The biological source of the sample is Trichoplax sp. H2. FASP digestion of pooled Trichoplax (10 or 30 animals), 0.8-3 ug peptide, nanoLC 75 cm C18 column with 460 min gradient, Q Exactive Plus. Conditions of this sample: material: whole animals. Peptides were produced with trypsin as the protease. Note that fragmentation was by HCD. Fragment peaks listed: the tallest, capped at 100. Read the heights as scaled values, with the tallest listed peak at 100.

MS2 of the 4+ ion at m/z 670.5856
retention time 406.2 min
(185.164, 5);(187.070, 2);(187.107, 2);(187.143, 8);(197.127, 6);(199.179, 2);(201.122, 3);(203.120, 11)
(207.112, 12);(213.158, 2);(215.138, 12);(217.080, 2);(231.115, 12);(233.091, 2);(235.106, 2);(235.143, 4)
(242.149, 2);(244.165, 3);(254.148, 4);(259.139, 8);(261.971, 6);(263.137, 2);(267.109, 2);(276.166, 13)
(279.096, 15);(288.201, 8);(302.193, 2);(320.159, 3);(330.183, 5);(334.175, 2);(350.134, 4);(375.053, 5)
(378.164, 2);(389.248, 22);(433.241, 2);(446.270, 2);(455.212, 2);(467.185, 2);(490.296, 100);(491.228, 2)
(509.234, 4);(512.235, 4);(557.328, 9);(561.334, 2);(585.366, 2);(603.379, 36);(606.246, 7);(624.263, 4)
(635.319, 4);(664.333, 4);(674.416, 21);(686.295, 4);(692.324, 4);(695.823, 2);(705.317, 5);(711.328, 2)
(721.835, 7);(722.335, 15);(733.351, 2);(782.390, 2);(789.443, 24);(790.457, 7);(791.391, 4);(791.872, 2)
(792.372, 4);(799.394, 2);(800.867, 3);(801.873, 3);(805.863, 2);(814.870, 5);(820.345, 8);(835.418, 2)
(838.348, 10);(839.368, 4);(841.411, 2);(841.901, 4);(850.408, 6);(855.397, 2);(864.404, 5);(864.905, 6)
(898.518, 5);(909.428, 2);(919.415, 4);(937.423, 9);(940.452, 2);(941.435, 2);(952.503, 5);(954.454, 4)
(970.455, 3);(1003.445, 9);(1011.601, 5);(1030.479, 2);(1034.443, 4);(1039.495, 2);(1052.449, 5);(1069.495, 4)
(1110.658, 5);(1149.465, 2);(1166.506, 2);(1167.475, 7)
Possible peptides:
  ELEHDVDVDDKLGYVYDAITLTR 99%
Molecular formula: C118H183N29O42
Monoisotopic mass: 2678.3075 Da
Mass error: +2.1 ppm
Bonds covered: 14 of 22
Protein: Uroporphyrinogen decarboxylase (TRIADDRAFT_27704, B3S2I1)
Protein positions: 123-145
Neutral mass: 2678.313 Da
Residues the ladder does not order: E1-H4, V6-D7, K11-Y14, T22-R23
Peak identities: 187.07 (internal-DA); 215.14 (a2); 235.14 (internal-YV-CO); 259.14 (y2-NH3); 263.14 (internal-YV); 267.11 (internal-EH); 276.17 (y2); 279.10 (internal-YD); 302.19 (y5(2+)); 320.16 (internal-GYV); 334.18 (internal-LGY); 350.13 (internal-YDA); 378.16 (internal-VYD); 389.25 (y3); 433.24 (internal-LGYV); 467.19 (internal-HDVD); 490.30 (y4); 491.23 (b4-H2O); 509.23 (b4); 585.37 (y5-H2O); 603.38 (y5); 606.25 (b5-H2O); 624.26 (b5); 674.42 (y6); 695.82 (b12-H2O(2+)); 705.32 (b6-H2O); 789.44 (y7); 805.86 (b14-H2O(2+)); 814.87 (b14(2+)); 820.35 (b7-H2O); 838.35 (b7); 855.40 (b15-H2O(2+)); 864.40 (b15(2+)); 864.91 (b15(2+) 13C); 909.43 (a8); 919.42 (b8-H2O); 937.42 (b8); 952.50 (y8); 1003.45 (b17(2+)); 1034.44 (b9-H2O); 1052.45 (b9); 1149.47 (b10-H2O); 1167.48 (b10)